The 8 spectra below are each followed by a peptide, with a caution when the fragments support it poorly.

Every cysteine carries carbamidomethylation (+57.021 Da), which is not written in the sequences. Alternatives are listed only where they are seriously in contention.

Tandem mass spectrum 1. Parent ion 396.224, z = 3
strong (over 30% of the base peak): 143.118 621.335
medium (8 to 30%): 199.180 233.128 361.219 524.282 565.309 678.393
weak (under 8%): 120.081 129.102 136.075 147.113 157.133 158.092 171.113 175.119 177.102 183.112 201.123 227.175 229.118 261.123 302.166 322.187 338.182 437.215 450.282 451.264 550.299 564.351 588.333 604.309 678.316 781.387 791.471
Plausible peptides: none found

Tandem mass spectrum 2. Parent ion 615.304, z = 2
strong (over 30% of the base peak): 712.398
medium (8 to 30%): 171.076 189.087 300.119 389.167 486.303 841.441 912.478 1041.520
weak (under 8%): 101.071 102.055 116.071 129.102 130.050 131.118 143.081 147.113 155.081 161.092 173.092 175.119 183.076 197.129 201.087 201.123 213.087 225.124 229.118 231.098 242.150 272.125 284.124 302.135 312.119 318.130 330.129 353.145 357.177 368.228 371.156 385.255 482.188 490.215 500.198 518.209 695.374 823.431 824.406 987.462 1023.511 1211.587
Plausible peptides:
* STEAEPETPIR [99%]
Labelled peaks: 102.06: immonium E | 161.09: a2+ | 171.08: b2-H2O+ | 173.09: int(EA-CO) | 175.12: y1+ | 183.08: int(EA-H2O) | 189.09: b2+ | 201.09: int(EA) | 213.09: int(TE-H2O) | 231.10: int(TE) | 284.12: int(TEA-H2O) | 300.12: b3-H2O+ | 302.14: int(TEA) | 312.12: int(EAE-H2O) | 318.13: b3+ | 330.13: int(EAE) | 368.23: y3-NH3+ | 371.16: b4-H2O+ | 385.26: y3+ | 389.17: b4+ | 486.30: y4+ | 490.22: a5+ | 500.20: b5-H2O+ | 518.21: b5+ | 695.37: y6-NH3+ | 712.40: y6+ | 823.43: y7-H2O+ | 824.41: y7-NH3+ | 841.44: y7+ | 912.48: y8+ | 1023.51: y9-H2O+ | 1041.52: y9+

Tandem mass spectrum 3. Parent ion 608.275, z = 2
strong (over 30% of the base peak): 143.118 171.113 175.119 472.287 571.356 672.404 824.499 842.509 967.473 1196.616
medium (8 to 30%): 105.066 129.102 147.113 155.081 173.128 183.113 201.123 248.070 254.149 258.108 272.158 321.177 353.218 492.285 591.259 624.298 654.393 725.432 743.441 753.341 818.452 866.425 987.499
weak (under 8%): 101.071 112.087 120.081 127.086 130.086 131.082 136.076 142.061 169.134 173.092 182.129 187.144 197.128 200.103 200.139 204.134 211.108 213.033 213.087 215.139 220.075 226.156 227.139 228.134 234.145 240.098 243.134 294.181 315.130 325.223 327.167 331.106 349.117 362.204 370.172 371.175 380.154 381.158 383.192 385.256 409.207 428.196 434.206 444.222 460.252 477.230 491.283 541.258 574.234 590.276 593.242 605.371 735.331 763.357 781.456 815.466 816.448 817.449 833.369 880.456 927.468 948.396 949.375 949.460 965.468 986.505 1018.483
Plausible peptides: not identified

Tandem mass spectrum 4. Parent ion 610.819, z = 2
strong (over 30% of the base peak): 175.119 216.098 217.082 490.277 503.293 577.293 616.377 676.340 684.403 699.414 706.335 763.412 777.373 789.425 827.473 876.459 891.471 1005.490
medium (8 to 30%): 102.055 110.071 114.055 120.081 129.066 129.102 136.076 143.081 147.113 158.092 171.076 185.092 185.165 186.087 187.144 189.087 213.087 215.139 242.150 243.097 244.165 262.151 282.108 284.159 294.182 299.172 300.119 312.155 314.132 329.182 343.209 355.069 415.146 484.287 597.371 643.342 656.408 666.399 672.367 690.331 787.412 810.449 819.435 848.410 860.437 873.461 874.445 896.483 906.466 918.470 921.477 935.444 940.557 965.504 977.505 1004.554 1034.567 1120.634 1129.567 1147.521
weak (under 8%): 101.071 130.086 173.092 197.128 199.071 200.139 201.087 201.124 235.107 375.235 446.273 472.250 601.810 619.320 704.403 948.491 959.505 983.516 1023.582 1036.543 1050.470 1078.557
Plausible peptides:
* AATTGFSIEPAR [90%]
Labelled peaks: 102.06: immonium E | 120.08: immonium F | 143.08: b2+ | 158.09: y1-NH3+ | 175.12: y1+ | 343.21: y3+ | 472.25: y4+ | 601.81: precursor-H2O++ | 672.37: y6+ | 819.44: y7+ | 876.46: y8+ | 977.51: y9+ | 1078.56: y10+

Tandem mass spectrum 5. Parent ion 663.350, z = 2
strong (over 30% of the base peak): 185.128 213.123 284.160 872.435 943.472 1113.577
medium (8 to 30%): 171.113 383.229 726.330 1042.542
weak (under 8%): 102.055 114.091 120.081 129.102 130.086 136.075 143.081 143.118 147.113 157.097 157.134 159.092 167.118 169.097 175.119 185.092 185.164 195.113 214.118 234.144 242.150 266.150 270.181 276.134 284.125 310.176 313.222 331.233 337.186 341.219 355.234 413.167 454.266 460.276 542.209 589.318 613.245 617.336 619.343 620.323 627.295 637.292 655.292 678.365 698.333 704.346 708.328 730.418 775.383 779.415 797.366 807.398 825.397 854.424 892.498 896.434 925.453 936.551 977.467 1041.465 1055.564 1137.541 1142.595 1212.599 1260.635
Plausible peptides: unknown

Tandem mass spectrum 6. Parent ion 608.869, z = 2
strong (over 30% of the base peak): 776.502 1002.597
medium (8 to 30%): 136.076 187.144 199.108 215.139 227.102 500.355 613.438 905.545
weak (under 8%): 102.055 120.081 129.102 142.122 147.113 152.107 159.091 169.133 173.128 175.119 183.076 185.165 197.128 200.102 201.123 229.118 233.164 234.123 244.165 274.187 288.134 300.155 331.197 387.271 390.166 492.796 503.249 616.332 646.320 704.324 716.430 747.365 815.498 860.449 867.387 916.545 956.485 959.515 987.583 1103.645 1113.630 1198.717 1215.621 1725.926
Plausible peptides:
* LTPEYLLLVR [99%]
Labelled peaks: 102.06: immonium E | 136.08: immonium Y | 175.12: y1+ | 187.14: a2+ | 197.13: b2-H2O+ | 199.11: int(TP) | 215.14: b2+ | 227.10: int(PE) | 274.19: y2+ | 387.27: y3+ | 390.17: int(PEY) | 492.80: y8-H2O++ | 500.36: y4+ | 503.25: int(PEYL) | 613.44: y5+ | 616.33: int(PEYLL) | 776.50: y6+ | 905.55: y7+ | 1002.60: y8+ | 1103.65: y9+

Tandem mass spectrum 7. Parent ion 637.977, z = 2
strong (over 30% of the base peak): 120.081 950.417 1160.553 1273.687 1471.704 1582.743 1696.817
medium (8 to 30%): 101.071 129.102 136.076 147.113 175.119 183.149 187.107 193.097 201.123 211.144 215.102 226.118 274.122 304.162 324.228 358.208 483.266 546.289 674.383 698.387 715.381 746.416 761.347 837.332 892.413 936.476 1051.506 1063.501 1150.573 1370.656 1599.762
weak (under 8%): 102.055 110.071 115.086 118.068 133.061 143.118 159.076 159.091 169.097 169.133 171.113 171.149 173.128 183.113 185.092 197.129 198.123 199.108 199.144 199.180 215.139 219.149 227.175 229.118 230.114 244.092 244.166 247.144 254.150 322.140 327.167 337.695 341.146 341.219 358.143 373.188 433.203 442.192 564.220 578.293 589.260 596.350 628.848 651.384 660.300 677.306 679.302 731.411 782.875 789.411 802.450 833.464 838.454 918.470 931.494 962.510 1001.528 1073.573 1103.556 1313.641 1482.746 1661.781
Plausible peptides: not identified

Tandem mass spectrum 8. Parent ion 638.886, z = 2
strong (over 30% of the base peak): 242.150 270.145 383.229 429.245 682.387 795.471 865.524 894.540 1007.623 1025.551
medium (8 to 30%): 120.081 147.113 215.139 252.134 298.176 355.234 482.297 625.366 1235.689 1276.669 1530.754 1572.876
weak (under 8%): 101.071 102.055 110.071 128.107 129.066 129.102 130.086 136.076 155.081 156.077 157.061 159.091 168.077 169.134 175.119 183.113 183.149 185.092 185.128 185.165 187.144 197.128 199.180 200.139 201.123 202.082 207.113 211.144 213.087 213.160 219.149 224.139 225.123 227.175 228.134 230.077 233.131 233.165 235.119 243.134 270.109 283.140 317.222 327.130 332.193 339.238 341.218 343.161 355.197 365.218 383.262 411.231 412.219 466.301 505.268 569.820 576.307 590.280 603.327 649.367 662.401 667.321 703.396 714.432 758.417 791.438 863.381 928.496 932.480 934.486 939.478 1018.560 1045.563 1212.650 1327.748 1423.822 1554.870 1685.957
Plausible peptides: unassigned

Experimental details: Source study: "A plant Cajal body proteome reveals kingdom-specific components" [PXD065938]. In terms of species, the sample is from Nicotiana benthamiana. Protease used: trypsin. Note that fragments of known charge are reported as if singly charged.